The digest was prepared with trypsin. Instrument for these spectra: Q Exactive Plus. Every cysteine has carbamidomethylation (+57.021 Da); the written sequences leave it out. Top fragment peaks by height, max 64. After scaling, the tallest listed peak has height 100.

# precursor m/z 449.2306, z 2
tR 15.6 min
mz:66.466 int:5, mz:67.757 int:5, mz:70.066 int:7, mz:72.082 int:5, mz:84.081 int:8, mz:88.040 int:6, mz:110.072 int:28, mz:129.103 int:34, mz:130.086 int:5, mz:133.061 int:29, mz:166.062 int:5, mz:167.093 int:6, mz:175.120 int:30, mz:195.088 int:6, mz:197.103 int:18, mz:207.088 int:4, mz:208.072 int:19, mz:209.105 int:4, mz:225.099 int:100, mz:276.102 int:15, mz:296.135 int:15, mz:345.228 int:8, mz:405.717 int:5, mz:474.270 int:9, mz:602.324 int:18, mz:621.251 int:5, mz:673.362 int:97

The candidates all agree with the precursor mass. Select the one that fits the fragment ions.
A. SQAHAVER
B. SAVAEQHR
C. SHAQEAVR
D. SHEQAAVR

The answer is C. Matched b and y ion counts: 3 for A, 2 for B, 8 for C and 5 for D.

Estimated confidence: confident
Explained peaks:
175.120 → y1
345.228 → y3
474.270 → y4
602.324 → y5
673.362 → y6
405.717 → y7(2+)
225.099 → b2
296.135 → b3
207.088 → b2-H2O
197.103 → a2
209.105 → internal-HA
72.082 → immonium V
110.072 → immonium H